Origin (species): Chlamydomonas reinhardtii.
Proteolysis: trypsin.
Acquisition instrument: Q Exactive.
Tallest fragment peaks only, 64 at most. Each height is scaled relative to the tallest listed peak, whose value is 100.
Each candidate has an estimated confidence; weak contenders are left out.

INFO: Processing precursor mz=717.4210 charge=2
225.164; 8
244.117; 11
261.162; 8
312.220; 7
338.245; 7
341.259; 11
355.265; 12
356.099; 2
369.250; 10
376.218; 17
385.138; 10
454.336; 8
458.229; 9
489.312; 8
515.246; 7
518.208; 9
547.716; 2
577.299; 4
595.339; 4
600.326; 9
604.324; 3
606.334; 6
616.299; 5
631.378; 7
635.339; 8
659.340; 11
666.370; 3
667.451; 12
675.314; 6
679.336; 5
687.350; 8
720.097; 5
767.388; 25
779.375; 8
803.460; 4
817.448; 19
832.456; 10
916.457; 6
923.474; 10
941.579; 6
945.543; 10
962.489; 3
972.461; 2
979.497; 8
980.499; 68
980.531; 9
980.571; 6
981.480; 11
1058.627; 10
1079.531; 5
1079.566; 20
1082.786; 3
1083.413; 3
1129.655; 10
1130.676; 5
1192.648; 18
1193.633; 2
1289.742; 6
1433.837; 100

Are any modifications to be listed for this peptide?
The answer is no.

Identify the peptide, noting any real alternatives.
LKIVGGVYDLATGK, 99%

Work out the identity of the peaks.
225.16 b2-NH3, 338.25 b3-NH3, 355.27 b3, 376.22 y4, 454.34 b4, 489.31 y5, 604.32 y6, 667.45 b7, 767.39 y7, 923.47 y9, 945.54 b9, 962.49 y10-H2O, 980.50 y10, 1058.63 b10, 1079.57 y11, 1129.66 b11, 1192.65 y12, 1433.84 precursor

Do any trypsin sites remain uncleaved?
Total missed: 1 (after K2).

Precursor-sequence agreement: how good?
The expected m/z is 717.4218, making the error -1.1 ppm.